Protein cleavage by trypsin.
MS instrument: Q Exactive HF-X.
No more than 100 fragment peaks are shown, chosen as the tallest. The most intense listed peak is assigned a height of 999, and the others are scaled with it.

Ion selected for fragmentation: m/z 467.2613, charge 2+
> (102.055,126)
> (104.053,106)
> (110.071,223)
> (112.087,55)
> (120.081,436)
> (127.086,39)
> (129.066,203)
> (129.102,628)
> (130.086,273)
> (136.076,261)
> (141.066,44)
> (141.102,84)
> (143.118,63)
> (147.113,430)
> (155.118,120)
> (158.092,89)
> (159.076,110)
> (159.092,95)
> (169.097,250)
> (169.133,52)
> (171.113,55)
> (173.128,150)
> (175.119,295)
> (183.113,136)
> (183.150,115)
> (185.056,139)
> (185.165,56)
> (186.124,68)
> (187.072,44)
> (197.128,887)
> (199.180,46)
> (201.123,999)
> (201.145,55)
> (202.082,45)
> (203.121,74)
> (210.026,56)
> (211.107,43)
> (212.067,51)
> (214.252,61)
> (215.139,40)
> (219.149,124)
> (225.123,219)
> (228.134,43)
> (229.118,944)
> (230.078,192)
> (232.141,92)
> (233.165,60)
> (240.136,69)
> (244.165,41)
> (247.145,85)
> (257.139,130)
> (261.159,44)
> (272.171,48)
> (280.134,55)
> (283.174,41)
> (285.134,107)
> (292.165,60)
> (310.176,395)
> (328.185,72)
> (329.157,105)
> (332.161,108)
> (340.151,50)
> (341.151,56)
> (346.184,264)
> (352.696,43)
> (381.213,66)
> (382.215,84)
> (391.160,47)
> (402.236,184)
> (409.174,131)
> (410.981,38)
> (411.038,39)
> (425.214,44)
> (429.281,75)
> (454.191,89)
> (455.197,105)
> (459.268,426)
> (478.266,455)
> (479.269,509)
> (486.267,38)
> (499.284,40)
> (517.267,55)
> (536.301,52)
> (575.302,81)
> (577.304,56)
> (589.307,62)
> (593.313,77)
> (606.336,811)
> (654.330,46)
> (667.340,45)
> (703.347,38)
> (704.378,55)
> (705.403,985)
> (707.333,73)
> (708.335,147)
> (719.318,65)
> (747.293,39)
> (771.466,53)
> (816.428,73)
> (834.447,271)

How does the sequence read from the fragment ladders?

From precursor m/z 467.2613 and charge 2+, the neutral mass comes to 932.508 Da.

Stepping through the y ions from the C-terminus, beginning from water plus a proton (19.018):
y1 175.119: +156.101 = R
y2 232.141: +57.022 = G
y3 346.184: +114.043 = N
y4 459.268: +113.084 = L/I
y5 606.336: +147.068 = F
y6 705.403: +99.067 = V
y7 834.447: +129.044 = E
MH+ minus the last y ion: 99.07 = V

b series, N-terminal end first, starting from the mass of a proton (1.007):
b2 229.118: +228.111 = a gap (could be D + L/I, or E + V, or M + P, in either order)
b3 328.185: +99.067 = V

The match is the peptide VEVFLNGR. Its calculated mass is 932.508 Da. The steps do not tell L from I, so the letters chosen there are not shown by the ladders.

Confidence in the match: very strong
Interpreted peaks: 201.123 = a2 | 705.403 = y6 | 229.118 = b2 | 606.336 = y5 | 120.081 = F immonium | 459.268 = y4 | 310.176 = b3-H2O | 175.119 = y1 | 834.447 = y7 | 346.184 = y3 | 102.055 = E immonium | 329.157 = y3-NH3 | 232.141 = y2 | 158.092 = y1-NH3 | 816.428 = y7-H2O | 328.185 = b3 | 589.307 = y5-NH3 | 112.087 = R-NH3 immonium | 211.107 = b2-H2O